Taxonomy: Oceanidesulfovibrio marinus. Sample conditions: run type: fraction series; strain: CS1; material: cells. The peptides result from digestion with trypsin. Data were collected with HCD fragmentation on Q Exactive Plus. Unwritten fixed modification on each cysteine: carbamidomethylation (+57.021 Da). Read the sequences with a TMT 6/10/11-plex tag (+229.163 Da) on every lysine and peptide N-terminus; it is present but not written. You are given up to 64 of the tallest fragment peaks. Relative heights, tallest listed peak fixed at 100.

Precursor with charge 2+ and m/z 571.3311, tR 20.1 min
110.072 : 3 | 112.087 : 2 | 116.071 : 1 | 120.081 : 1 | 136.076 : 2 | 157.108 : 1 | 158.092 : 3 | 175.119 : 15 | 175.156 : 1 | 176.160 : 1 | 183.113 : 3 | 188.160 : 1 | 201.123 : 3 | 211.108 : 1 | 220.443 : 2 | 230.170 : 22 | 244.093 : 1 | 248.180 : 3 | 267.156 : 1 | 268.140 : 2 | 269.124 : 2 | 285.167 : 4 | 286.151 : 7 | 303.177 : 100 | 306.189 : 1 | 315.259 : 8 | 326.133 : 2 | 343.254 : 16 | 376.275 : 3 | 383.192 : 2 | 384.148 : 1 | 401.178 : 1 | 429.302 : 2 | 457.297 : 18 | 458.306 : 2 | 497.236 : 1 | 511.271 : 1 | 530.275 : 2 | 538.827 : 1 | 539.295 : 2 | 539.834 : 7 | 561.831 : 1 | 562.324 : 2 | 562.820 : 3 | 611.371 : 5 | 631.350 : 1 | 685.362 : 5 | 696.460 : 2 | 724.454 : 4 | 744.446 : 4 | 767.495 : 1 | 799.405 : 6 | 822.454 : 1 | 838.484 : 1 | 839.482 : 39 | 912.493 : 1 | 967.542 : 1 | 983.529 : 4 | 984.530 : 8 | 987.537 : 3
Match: INPGIDQR
Reliability: near certain
Mods: only the fixed ones
Elemental formula: C46[13C]4H85N14[15N]O15
Precursor error: +2.0 ppm
Matched intensity: 79%
Backbone bonds with an ion: 6 of 7
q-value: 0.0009
Order not shown by the fragments: P3-G4
Peak annotations:
mz,ion
175.119,y1
303.177,y2
685.362,y6
799.405,y7
343.254,b1
457.297,b2
611.371,b4
724.454,b5
839.482,b6
967.542,b7
157.108,y1-H2O
158.092,y1-NH3
285.167,y2-H2O
286.151,y2-NH3
401.178,y3-NH3
822.454,b6-NH3
315.259,a1
429.302,a2
696.460,a5
562.324,parent-H2O^2+
562.820,parent-NH3^2+
244.093,int(DQ)
269.124,int(NPG)
383.192,int(PGID)
112.087,imm. R-NH3
230.170,tag ion